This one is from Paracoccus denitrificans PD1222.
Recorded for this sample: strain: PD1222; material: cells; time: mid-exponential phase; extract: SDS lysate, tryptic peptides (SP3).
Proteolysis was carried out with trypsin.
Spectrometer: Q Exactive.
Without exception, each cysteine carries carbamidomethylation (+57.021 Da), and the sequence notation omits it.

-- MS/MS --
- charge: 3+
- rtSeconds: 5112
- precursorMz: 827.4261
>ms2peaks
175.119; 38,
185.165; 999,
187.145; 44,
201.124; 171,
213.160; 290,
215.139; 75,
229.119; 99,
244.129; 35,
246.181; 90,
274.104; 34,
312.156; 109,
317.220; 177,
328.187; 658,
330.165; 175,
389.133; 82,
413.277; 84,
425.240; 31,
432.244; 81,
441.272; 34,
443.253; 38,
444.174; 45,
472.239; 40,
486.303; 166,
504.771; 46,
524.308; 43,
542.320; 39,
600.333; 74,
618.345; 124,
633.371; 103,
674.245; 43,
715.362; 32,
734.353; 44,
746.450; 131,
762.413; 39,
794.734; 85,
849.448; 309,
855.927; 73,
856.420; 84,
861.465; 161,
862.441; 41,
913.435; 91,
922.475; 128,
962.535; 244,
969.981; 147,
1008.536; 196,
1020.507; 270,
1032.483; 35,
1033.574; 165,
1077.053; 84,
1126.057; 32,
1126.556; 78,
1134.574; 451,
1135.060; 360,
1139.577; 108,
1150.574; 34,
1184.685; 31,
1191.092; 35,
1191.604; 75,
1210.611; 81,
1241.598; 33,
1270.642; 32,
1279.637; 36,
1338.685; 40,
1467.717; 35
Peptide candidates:
- VIDITLDKDEQAMFDKSVDAVK	99%
Precursor mass error: +2.0 ppm
Share of listed intensity explained: 72%
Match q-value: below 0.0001
From protein: Malate dehydrogenase (mdh, A1AZH9)
Position in protein: 285-306
Species: Paracoccus denitrificans
Observed mass: 2479.256 Da
Peaks accounted for: 185.17 (a2+), 187.15 (int. IT-CO), 201.12 (int. ID-CO), 213.16 (b2+), 215.14 (int. IT), 229.12 (int. ID), 244.13 (int. DK), 246.18 (y2+), 312.16 (int. DIT-H2O), 317.22 (y3+), 328.19 (b3+), 330.17 (int. DIT), 413.28 (a4+), 432.24 (y4+), 441.27 (b4+), 443.25 (int. IDIT), 444.17 (int. DEQA), 472.24 (int. LDKD), 504.77 (y9++), 524.31 (b5-H2O+), 542.32 (b5+), 600.33 (y6-H2O+), 618.35 (y6+), 734.35 (y13++), 746.45 (y7+), 855.93 (y15++), 861.47 (y8+), 913.44 (y16++), 969.98 (y17++), 1008.54 (y9+), 1020.51 (y18++), 1077.05 (y19++), 1126.06 (y20-NH3++), 1126.56 (y20-NH3++ isotope), 1134.57 (y20++), 1139.58 (y10+), 1191.09 (y21++), 1210.61 (y11+), 1270.64 (b11+), 1338.69 (y12+), 1467.72 (y13+)